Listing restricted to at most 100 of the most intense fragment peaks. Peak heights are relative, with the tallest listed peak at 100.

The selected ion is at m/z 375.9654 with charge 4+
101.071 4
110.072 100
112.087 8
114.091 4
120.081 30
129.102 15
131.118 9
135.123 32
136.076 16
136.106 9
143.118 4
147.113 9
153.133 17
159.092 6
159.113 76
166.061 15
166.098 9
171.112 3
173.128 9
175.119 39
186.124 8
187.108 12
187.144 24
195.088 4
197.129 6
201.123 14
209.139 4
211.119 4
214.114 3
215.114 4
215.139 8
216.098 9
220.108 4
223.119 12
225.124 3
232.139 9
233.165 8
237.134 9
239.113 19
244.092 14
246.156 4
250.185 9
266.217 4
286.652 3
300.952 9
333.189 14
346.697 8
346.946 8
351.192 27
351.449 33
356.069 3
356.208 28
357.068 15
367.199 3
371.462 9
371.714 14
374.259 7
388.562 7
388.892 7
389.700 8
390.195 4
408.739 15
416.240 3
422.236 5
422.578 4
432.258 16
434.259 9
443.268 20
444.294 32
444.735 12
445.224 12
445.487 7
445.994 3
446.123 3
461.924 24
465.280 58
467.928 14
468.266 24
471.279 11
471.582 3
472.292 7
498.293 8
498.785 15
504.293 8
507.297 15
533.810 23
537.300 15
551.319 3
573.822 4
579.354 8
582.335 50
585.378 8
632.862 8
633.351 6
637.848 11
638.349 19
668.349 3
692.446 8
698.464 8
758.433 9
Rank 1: VHTPHLDRLVSAR
P(correct): 99%
Calculated mass: 1499.8321 Da | Matched intensity: 35% | Cleavages seen: 10 of 12 | Protein: Hepatocyte growth factor receptor (MET, P08581) | Position in protein: 975-987 | Organism: Homo sapiens
Fragment annotation: imm H 110.07, imm R-NH3 112.09, y1 175.12, a2 209.14, b2 237.13, y2 246.16, b5^2 286.65, y3 333.19, y9^3 356.21, parent-H2O^4 371.46, parent-NH3^4 371.71, y10^3 388.56, y10^3 iso1 388.89, y7^2 408.74, y4 432.26, y8^2 465.28, y12^3 467.93, y12^3 iso1 468.27, y9^2 533.81, y10-NH3^2 573.82, y10^2 582.34, y11^2 632.86

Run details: Sample source (organism): Homo sapiens. Proteins were digested with trypsin. MS/MS fragmentation: HCD.